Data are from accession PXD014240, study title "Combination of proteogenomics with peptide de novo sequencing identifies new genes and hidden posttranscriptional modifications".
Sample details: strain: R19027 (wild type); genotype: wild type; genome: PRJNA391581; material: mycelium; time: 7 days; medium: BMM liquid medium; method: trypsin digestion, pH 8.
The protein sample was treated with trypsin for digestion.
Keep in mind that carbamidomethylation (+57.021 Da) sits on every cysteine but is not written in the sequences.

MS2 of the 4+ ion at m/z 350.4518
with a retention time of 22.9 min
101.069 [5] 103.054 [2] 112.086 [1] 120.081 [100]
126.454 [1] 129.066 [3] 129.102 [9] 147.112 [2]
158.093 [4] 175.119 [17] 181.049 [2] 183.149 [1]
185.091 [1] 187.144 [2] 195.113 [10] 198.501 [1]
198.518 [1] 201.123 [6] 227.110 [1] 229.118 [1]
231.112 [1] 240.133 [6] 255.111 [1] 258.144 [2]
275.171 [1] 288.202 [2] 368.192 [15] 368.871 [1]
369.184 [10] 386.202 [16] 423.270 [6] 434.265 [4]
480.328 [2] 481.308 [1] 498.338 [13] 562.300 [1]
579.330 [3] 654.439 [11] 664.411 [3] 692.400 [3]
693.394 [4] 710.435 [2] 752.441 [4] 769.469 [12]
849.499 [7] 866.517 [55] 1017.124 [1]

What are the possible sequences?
{"KEQFPDRPLIR": 0.99}

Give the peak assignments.
175.119 -> y1 | 288.202 -> y2 | 498.338 -> y4 | 654.439 -> y5 | 769.469 -> y6 | 866.517 -> y7 | 258.144 -> b2 | 386.202 -> b3 | 158.093 -> y1-NH3 | 480.328 -> y4-H2O | 481.308 -> y4-NH3 | 752.441 -> y6-NH3 | 849.499 -> y7-NH3 | 240.133 -> b2-H2O | 368.192 -> b3-H2O | 185.091 -> b3-NH3(2+) | 101.069 -> immonium Q | 112.086 -> immonium R-NH3 | 120.081 -> immonium F

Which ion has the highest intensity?
The ion at m/z 120.081 is immonium F, corresponding to the immonium ion of phenylalanine.

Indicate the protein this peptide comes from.
Isopenicillin N synthase-like Fe(2+) 2OG dioxygenase domain-containing protein (SMACR_02016, A0A8S9A2S8), residues 308 to 318.

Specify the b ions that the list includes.
b2 and b3.

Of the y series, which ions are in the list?
y1, y2, y4, y5, y6 and y7.